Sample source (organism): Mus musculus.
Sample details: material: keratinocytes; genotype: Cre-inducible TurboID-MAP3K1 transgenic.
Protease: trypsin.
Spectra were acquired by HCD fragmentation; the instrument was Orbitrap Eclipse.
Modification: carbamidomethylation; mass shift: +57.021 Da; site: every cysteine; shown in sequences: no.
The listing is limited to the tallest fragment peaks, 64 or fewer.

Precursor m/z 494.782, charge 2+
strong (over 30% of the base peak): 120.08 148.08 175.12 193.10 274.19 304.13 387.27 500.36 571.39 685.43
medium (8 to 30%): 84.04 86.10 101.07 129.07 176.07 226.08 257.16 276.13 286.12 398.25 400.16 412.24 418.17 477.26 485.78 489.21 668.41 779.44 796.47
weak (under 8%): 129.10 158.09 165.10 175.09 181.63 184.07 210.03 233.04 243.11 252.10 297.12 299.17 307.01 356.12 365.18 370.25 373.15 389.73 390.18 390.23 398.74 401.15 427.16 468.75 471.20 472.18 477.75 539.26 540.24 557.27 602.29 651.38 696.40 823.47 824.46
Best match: [+27.9949]-FQNALLVR - 0.40; [+27.9949]-FQNALIVR - 0.40; [+27.9949]-FQNAILVR - 0.10
Precursor neutral mass: 987.549 Da
Ions assigned under the best match: 175.12 y1, 274.19 y2, 387.27 y3, 500.36 y4, 571.39 y5, 685.43 y6, 176.07 b1, 304.13 b2, 418.17 b3, 489.21 b4, 602.29 b5, 158.09 y1-17, 257.16 y2-17, 370.25 y3-17, 668.41 y6-17, 796.47 y7-17, 398.74 y7-17^2+, 286.12 b2-18, 400.16 b3-18, 401.15 b3-17, 471.20 b4-18, 472.18 b4-17, 148.08 a1, 276.13 a2, 390.18 a3, 485.78 p-18^2+, 243.11 int. QN, 299.17 int. NAL, 84.04 Imm-Q-17, 86.10 Imm-L/I, 101.07 Imm-Q, 120.08 Imm-F